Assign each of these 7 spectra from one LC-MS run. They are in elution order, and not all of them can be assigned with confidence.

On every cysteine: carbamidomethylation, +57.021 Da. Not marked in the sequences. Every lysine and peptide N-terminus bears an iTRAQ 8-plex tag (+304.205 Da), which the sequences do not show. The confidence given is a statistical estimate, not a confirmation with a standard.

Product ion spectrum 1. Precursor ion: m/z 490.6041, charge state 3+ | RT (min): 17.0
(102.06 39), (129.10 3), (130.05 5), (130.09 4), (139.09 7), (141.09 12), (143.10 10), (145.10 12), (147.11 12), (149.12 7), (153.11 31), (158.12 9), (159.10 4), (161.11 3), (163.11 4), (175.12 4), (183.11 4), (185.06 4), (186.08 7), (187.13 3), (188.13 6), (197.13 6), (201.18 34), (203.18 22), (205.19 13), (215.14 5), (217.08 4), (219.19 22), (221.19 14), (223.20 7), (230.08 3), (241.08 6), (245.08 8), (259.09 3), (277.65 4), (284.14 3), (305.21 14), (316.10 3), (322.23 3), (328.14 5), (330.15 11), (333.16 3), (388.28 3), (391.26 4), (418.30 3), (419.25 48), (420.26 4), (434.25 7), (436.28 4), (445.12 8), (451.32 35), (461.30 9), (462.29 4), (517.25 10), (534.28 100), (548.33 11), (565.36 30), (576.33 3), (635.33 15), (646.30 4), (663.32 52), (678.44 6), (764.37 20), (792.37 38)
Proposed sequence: unknown

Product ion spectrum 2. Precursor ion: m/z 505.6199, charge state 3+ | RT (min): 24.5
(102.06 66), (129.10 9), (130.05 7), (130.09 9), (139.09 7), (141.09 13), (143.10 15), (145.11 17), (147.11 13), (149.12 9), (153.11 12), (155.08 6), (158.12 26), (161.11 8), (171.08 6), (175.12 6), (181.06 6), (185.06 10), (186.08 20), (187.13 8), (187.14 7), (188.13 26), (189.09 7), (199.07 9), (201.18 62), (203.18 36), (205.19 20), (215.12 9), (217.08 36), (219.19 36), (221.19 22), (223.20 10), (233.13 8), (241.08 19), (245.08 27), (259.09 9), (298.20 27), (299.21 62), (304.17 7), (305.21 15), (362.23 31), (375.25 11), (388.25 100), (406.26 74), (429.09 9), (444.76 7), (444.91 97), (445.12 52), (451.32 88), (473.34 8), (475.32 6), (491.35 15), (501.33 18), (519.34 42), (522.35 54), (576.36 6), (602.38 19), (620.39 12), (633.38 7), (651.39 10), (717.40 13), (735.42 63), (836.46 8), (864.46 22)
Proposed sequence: TLTDEEAK
Confidence: firm
Fragment ions: 451.32 = y1, 406.26 = b1, 102.06 = imm. E, 735.42 = b4, 522.35 = y2, 519.34 = b2, 864.46 = b5, 602.38 = b3-18, 501.33 = b2-18, 305.21 = cleaved tag, 491.35 = a2, 717.40 = b4-18, 620.39 = b3, 651.39 = y3, 836.46 = a5, 633.38 = y3-18

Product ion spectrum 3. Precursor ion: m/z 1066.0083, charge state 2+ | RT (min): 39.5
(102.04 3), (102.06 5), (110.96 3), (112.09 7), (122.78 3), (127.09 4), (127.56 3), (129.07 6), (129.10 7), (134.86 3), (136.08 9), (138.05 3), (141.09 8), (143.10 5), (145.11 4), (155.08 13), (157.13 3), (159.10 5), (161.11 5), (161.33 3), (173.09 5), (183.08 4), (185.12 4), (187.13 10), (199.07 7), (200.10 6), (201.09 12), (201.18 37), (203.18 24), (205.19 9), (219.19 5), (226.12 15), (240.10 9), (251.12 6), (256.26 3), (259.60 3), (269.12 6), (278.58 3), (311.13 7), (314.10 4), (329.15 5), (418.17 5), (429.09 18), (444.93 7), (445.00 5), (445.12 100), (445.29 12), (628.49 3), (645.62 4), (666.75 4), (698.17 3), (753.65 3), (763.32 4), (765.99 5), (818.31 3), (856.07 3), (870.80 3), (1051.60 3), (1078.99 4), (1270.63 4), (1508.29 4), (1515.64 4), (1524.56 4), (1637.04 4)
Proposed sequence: no confident match

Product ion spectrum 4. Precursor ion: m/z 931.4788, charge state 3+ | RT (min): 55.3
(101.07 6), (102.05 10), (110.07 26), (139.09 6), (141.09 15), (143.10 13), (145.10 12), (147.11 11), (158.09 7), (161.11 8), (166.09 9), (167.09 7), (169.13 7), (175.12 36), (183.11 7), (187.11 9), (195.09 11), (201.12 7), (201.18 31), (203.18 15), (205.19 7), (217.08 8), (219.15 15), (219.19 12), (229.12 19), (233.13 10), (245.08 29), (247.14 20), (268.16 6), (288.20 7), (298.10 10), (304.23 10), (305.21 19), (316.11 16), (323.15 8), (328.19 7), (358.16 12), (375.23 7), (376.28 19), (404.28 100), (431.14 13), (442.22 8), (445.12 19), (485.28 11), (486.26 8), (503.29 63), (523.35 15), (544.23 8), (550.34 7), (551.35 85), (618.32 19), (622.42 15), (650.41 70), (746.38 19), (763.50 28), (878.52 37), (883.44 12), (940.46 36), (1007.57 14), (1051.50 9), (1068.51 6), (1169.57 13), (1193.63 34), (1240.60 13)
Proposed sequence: VFVLDEADVM[+15.9949]IATQGHQDQSIR
Confidence: firm
Fragment ions: 404.28 = b1, 551.35 = b2, 650.41 = b3, 503.29 = y4, 878.52 = b5, 940.46 = y8, 175.12 = y1, 1193.63 = b8, 245.08 = internal DE, 763.50 = b4, 110.07 = imm. H, 247.14 = internal FV, 746.38 = y6, 376.28 = a1, 229.12 = internal LD, 305.21 = cleaved tag, 618.32 = y5, 316.11 = internal DEA, 523.35 = a2, 622.42 = a3, 219.15 = internal FV-28, 1007.57 = b6, 1240.60 = y11, 1169.57 = y10, 431.14 = internal DEAD, 358.16 = internal LDE, 883.44 = y7, 485.28 = y4-18, 195.09 = internal GH, 298.10 = internal DEA-18, 102.05 = imm. E, 442.22 = y7^2+, 323.15 = internal QGH, 217.08 = internal DE-28, 486.26 = y4-17, 375.23 = y3, 288.20 = y2, 158.09 = y1-17, 167.09 = internal GH-28, 201.12 = internal SI, 328.19 = internal VLD, 183.11 = internal SI-18, 1068.51 = y9, 101.07 = imm. Q

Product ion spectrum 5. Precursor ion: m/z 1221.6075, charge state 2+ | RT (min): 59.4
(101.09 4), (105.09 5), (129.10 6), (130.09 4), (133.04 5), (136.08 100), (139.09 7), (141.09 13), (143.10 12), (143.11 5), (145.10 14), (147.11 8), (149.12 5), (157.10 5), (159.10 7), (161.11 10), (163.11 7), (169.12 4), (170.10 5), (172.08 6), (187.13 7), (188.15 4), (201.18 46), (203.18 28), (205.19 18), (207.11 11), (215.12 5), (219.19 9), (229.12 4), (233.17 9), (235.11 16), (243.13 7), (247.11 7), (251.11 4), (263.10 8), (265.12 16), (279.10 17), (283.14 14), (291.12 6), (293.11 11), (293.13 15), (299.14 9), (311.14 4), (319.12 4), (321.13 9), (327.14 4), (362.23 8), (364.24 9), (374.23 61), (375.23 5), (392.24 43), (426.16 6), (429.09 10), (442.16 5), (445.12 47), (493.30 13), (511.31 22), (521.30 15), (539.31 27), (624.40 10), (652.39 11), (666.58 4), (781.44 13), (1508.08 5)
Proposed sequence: SFLEYYDFYEVACK
Confidence: good
Fragment ions: 136.08 = imm. Y, 392.24 = b1, 539.31 = b2, 511.31 = a2, 521.30 = b2-18, 781.44 = b4, 652.39 = b3, 624.40 = a3, 364.24 = a1, 426.16 = internal YDF, 133.04 = imm. C(cam), 442.16 = internal YYD

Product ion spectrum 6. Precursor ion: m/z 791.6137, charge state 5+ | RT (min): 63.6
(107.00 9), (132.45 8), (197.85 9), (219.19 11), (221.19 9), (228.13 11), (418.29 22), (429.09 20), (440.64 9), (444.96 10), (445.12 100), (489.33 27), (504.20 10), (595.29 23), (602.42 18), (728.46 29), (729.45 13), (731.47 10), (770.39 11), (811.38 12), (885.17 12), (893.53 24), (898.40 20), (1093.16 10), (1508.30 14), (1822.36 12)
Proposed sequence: LALGSFVEEYNNKVQLVGLDEESSEFICR
Confidence: good
Fragment ions: 728.46 = b5-18, 489.33 = b2, 893.53 = b6, 595.29 = y4, 418.29 = b1, 898.40 = y7, 602.42 = b3, 811.38 = y6

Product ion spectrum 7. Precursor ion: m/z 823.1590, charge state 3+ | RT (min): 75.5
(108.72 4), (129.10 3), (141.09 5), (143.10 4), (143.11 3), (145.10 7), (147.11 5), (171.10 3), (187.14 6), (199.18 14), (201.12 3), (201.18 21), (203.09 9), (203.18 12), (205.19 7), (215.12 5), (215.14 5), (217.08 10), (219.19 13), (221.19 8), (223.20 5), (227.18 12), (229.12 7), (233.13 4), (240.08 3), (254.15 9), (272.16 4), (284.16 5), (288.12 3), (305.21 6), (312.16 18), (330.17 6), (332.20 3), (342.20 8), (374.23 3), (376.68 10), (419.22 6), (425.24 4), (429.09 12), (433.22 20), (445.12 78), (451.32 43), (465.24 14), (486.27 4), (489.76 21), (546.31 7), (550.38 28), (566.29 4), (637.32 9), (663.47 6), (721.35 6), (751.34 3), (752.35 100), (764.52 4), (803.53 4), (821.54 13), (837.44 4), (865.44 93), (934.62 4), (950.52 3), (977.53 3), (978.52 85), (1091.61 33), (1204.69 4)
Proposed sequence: CTADILLLDTLLGTLVK
Confidence: firm
Fragment ions: 752.35 = b4, 865.44 = b5, 978.52 = b6, 451.32 = y1, 1091.61 = b7, 550.38 = y2, 312.16 = internal LDT-18, 199.18 = internal IL-28, 465.24 = b1, 821.54 = y5, 227.18 = internal IL, 217.08 = internal DT, 254.15 = internal LGT-18, 637.32 = b3, 342.20 = internal DIL, 229.12 = internal DI, 663.47 = y3, 330.17 = internal LDT, 187.14 = internal TL-28, 305.21 = cleaved tag, 215.14 = internal TL, 837.44 = a5, 934.62 = y6, 272.16 = internal LGT, 566.29 = b2, 764.52 = y4, 803.53 = y5-18, 1204.69 = b8, 201.12 = internal DI-28, 950.52 = a6, 288.12 = internal TAD

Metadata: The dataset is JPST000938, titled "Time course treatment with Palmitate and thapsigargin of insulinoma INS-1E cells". Sample organism: Rattus rattus. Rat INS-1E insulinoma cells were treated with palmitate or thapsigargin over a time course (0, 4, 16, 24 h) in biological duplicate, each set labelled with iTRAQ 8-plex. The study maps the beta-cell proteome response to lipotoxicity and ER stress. Sample details: material: INS-1E insulinoma cells; strain: INS-1E. Protease for the digest: trypsin. The instrument was LTQ Orbitrap Velos, and the fragmentation method was HCD.